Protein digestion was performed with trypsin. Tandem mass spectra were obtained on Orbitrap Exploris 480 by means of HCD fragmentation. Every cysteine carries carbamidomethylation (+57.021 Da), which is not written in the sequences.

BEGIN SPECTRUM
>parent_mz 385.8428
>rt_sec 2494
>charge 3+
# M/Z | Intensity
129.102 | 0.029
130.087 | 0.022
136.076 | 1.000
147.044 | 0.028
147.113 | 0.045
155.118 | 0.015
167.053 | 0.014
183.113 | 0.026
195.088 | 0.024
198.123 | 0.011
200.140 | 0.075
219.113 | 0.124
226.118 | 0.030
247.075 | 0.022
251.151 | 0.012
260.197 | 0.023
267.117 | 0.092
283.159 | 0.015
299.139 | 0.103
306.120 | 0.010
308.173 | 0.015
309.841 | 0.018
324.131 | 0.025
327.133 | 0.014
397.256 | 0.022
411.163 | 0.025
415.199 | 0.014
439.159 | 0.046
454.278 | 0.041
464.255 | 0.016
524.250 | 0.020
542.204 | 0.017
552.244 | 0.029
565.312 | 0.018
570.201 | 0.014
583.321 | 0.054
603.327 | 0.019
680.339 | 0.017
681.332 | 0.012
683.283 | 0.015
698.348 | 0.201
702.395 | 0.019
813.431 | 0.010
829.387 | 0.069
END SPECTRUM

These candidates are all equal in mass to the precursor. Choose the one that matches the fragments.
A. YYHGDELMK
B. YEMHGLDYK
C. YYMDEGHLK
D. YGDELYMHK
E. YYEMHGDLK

YYMDEGHLK (C).

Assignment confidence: 0.99
Assignments: Imm-Y 136.076 | y6 698.348 | a2 299.139 | y7 829.387 | y5 583.321 | internal DEGH 439.159 | y1 147.113 | y4 454.278 | y1-18 129.102 | internal EGH 324.131 | internal GH 195.088 | y2 260.197 | y3 397.256 | internal MD 247.075 | y1-17 130.087 | y5-18 565.312 | y6-18 680.339 | internal GHL 308.173 | y5-18^2 283.159 | b2 327.133 | y7^2 415.199 | internal HL 251.151 | internal EGH-18 306.120